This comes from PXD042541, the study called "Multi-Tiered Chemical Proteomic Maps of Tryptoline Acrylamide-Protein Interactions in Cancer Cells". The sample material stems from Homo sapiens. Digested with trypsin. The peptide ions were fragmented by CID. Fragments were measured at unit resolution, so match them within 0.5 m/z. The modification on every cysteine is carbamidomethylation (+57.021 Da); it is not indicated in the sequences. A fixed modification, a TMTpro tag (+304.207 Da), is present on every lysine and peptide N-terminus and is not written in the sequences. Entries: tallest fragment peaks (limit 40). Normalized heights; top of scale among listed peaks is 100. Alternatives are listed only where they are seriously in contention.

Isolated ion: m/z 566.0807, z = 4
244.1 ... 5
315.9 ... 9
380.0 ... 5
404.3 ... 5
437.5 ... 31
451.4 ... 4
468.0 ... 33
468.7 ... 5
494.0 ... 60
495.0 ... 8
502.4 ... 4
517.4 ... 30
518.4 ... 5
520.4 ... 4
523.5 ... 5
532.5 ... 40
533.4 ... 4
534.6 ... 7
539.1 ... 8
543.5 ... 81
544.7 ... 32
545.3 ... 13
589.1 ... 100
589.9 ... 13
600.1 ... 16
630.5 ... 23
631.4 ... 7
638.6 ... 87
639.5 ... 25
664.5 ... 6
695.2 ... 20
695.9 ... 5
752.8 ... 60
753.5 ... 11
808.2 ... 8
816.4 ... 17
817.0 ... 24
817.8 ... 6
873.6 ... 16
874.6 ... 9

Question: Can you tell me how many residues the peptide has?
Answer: 17 residues long.

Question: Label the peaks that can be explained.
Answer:
589.1  y10++
638.6  y11++
543.5  b7++
752.8  y13++
494.0  b6++
532.5  y9++
468.0  y8++
437.5  b5++
517.4  b2
630.5  b3
695.2  y12++
816.4  y14++
873.6  b5
600.1  b8++
545.3  y4-NH3
874.6  b5 iso1
315.9  b3++
664.5  b9++
518.4  b2 iso1
404.3  b1
523.5  y9-H2O++

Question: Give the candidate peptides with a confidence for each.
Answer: VLIQDLVLEGDLSHIHR
P(correct): 99%

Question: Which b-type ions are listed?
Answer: b1, b2, b3, b5, b6, b7, b8 and b9.

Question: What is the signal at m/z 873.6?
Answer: m/z 873.6 is labelled b5, which refers to the first 5 residues (VLIQD), charge 1+.